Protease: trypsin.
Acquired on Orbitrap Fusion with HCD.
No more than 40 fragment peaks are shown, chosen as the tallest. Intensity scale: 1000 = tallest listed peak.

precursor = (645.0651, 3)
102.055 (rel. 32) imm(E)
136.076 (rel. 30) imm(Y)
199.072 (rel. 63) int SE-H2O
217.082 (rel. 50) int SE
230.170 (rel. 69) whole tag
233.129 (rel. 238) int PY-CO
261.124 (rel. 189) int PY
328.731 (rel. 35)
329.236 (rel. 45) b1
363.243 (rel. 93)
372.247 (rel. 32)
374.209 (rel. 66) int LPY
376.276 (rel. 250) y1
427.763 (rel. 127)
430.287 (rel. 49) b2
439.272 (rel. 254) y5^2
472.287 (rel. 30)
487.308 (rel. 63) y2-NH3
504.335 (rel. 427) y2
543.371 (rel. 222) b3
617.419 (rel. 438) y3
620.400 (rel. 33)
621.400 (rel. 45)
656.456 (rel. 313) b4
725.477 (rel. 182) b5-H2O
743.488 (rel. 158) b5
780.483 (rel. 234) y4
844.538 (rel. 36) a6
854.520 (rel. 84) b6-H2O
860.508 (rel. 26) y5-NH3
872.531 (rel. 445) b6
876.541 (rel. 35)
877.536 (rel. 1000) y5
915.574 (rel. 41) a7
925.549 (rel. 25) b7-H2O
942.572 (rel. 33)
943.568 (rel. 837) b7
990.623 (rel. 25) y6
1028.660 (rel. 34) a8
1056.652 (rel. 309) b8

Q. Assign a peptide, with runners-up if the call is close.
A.
* [+229.1629]-VTILSEALPYLQK[+229.1629] [99%]

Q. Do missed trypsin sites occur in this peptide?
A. Count: 0.

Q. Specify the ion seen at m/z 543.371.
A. Assignment for m/z 543.371: b3, i.e. the first 3 residues (VTI), charge 1+.

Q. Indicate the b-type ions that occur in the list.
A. b1, b2, b3, b4, b5, b6, b7 and b8.

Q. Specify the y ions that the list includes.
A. y1, y2, y3, y4, y5 and y6.